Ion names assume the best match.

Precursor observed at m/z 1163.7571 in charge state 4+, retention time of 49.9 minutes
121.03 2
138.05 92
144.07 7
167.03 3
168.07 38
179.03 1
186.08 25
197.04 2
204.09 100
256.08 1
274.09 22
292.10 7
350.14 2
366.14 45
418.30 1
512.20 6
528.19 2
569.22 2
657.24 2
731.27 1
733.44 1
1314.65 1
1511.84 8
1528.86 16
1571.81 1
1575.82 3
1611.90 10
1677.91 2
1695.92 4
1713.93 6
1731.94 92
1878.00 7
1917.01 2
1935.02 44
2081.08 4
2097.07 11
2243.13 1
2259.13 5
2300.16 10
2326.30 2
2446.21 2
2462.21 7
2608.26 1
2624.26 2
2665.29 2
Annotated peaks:
b1 +(tmtpro)-L	418.30
b4 +SVE	733.44
HexNAc fragment	138.05
HexNAc fragment	144.07
HexNAc-2H2O	168.07
HexNAc-H2O	186.08
HexNAc	204.09
NeuAc-H2O	274.09
NeuAc	292.10
HexHexNAc	366.14
HexHexNAcFuc	512.20
Hex2HexNAc	528.19
HexHexNAcNeuAc	657.24
Y0	1528.86
Y1	1731.94
Y1+Fuc	1878.00
Y2	1935.02
Y2+Fuc	2081.08
Y3	2097.07
Y4	2259.13
Top candidate: (tmtpro)-LSVEC(cam)AN(HexNAc7Hex6Fuc1NeuAc2)K(tmtpro) selected as M+1
Estimated probability: 90%
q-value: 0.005
Order taken from the database: S2-E4, C5-K8

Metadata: The sample material stems from Rattus norvegicus. Conditions of this sample: material: hippocampus; time: young adult (8 weeks old at start); tmt mix: ethanol gavage and water gavage rats; fraction: 24. The digesting enzyme was trypsin. Instrument of acquisition: Q Exactive HF.